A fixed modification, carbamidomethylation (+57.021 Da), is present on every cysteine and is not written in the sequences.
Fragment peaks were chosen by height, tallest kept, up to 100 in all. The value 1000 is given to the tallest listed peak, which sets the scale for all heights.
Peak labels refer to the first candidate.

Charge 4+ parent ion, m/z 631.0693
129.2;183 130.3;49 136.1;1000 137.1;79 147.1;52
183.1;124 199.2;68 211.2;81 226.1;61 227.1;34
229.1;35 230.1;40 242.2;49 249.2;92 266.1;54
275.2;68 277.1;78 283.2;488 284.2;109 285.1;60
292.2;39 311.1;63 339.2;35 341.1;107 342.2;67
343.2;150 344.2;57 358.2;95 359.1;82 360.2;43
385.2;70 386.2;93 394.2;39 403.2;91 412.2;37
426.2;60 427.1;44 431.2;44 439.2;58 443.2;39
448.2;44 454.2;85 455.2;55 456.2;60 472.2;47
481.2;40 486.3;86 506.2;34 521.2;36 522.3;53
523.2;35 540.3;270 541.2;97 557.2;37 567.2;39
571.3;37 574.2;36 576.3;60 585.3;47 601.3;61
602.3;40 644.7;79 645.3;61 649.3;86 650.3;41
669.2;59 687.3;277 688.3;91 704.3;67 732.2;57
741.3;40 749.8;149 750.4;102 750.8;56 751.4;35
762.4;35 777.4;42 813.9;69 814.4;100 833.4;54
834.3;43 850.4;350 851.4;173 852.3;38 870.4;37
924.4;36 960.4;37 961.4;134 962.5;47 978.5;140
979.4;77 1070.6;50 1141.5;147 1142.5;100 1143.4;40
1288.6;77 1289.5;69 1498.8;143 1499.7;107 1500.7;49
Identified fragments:
- 129.2: y1-18 or y3-18^2
- 136.1: Imm-Y
- 147.1: y1
- 275.2: y3
- 283.2: a2
- 311.1: b2
- 385.2: y4-18
- 386.2: y4-17
- 403.2: y4
- 412.2: a3
- 522.3: y5-18
- 540.3: y5
- 541.2: y5 iso1
- 571.3: y9^2
- 644.7: y10^2
- 669.2: b5
- 687.3: y6
- 688.3: y6 iso1
- 750.4: y12^2
- 814.4: y13^2
- 833.4: y7-17
- 850.4: y7
- 851.4: y7 iso1
- 870.4: y14^2
- 960.4: y8-18
- 961.4: y8-17
- 962.5: y8-17 iso1
- 978.5: y8
- 979.4: y8 iso1
- 1141.5: y9
- 1142.5: y9 iso1
- 1288.6: y10
- 1289.5: y10 iso1
- 1498.8: y12
- 1499.7: y12 iso1
Top candidate: YFENDLLKPIFYQYFHQGAK
Probability: 99%
Molecular formula: C123H169N27O31
Protein match: Glycine amidinotransferase (Tery_3130, Q10ZR4)
Residues: 142-161
Species: Trichodesmium erythraeum
Precursor neutral mass: 2520.248 Da

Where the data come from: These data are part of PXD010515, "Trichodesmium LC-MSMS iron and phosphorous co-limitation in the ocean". Species sampled: Trichodesmium erythraeum IMS101. Recorded for this sample: strain: IMS101. Protein digestion was performed with trypsin. The mass spectrometer used for acquisition was Orbitrap Fusion. The fragment scans are low resolution (about ±0.5 m/z).